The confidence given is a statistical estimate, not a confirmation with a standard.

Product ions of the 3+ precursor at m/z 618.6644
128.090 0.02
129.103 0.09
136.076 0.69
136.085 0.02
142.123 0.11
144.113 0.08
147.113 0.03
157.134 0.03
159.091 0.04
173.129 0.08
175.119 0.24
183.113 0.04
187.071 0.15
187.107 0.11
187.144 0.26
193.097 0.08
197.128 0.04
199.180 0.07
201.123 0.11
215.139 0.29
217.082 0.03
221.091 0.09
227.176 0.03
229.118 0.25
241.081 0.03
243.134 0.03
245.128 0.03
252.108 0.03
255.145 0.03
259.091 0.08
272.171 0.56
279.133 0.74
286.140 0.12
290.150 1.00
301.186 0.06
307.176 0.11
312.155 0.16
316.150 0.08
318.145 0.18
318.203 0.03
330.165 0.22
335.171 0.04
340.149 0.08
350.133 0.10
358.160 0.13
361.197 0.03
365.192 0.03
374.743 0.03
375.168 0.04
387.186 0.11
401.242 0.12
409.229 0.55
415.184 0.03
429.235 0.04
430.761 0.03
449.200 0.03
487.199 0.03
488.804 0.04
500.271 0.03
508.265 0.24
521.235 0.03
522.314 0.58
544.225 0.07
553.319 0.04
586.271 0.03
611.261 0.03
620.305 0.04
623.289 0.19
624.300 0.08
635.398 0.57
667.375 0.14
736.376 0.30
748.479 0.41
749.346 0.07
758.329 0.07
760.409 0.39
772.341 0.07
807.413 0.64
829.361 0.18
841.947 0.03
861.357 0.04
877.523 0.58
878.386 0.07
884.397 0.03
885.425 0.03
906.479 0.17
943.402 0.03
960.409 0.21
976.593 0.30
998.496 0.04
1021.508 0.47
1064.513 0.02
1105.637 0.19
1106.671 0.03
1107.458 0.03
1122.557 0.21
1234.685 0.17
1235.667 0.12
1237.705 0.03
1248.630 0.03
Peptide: (+43.01)-KYGEVEEVEILLHPR
Est. probability: 0.99
Other possibilities: nothing close
Modified residues: carbamylation on the N-terminus; Elemental formula: C83H132N22O26; Theoretical neutral mass: 1852.9683 Da; Protein: Histone-lysine N-methyltransferase SETD1A (SETD1A, O15047); Position in protein: 116-130; Organism: Homo sapiens; Precursor neutral mass: 1852.971 Da; Order not shown by the fragments: G3-E4
Matched peaks: {"136.076": "imm(Y)", "144.113": "a1", "175.119": "y1", "187.071": "GE internal", "193.097": "YG-CO internal", "199.180": "IL-CO internal", "201.123": "EV-CO internal", "215.139": "EI-CO internal", "221.091": "YG internal", "227.176": "IL internal", "229.118": "EV internal", "241.081": "EE-H2O internal", "243.134": "EI internal", "255.145": "y2-NH3", "259.091": "EE internal", "272.171": "y2", "286.140": "GEV internal", "307.176": "a2", "318.145": "b2-NH3", "318.203": "y5++", "335.171": "b2", "340.149": "EVE-H2O internal", "350.133": "YGE internal", "358.160": "EVE internal", "374.743": "y6++", "375.168": "b3-NH3", "409.229": "y3", "415.184": "GEVE internal", "449.200": "YGEV internal", "488.804": "y8++", "521.235": "b4", "522.314": "y4", "553.319": "y9++", "620.305": "b5", "635.398": "y5", "667.375": "y11++", "748.479": "y6", "749.346": "b6", "760.409": "y13++", "841.947": "y14++", "861.357": "b7-NH3", "877.523": "y7", "878.386": "b7", "976.593": "y8", "1105.637": "y9", "1234.685": "y10"}

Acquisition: Organism: Homo sapiens. Protein digestion was performed with trypsin. Fragmentation | HCD.